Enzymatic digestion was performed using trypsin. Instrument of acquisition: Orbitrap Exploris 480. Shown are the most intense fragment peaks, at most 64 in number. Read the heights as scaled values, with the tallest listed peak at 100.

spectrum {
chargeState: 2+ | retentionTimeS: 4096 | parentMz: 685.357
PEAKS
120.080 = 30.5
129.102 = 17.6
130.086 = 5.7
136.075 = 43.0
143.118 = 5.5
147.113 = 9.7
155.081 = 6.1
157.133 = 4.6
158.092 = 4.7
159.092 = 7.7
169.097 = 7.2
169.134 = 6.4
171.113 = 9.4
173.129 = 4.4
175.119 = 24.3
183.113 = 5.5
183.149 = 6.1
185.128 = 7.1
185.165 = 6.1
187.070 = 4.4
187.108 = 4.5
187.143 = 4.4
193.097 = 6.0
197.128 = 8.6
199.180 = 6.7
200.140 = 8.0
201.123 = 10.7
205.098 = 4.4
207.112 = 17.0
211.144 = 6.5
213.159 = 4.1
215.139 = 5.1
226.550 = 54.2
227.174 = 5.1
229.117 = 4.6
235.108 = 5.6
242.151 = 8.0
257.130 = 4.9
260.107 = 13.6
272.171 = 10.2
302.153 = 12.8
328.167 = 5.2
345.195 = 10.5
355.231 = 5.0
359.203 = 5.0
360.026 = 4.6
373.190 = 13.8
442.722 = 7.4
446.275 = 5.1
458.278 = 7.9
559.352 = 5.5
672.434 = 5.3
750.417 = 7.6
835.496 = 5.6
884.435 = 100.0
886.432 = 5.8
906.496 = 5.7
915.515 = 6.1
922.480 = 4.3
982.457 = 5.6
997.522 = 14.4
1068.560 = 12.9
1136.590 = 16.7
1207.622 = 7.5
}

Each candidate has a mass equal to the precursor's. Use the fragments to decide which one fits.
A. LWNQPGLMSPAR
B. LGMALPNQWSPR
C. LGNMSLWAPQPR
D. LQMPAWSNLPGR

LGMALPNQWSPR, choice B. Ion types: b and y; matched: 1 for A, 10 for B, 3 for C and 4 for D.

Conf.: secure, 99%
Ions assigned: 143.118 is a2, 158.092 is y1-NH3, 159.092 is immonium W, 171.113 is b2, 175.119 is y1, 260.107 is GMA internal, 272.171 is y2, 302.153 is b3, 345.195 is a4, 359.203 is y3, 373.190 is b4, 442.722 is y7²⁺, 884.435 is y7, 997.522 is y8, 1068.560 is y9